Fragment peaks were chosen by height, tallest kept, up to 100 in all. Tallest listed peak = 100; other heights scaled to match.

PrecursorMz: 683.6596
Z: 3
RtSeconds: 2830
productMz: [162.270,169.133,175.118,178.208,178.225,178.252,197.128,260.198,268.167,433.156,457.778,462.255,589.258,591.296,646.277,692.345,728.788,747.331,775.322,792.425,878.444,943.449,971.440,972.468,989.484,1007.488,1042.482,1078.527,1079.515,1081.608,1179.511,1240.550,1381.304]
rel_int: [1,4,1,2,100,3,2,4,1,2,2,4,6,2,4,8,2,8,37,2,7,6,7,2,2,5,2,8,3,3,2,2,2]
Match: RSTEDGEPVAESVTESDLK
Certainty: firm, 99%
Mods: none; Precursor error: +1.2 ppm; Bonds covered: 10 of 18; Peptide ends: one end was not made by the enzyme
Fragment matches:
mz,ion
260.198,y2
268.167,internal PVA
433.156,internal STED
462.255,y4
589.258,b5
591.296,y5
646.277,b6
692.345,y6
775.322,b7
878.444,y8
943.449,a9
971.440,b9
989.484,y9-H2O
1007.488,y9
1042.482,b10
1078.527,y10
1240.550,b12-H2O

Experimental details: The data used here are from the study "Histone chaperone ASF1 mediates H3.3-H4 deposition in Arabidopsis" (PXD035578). The sample was taken from Arabidopsis thaliana. Sample details: strain: Col-0; method: IP-MS, 140 min gradient, Orbitrap. Proteins were subjected to digestion with trypsin. Dissociation method: HCD.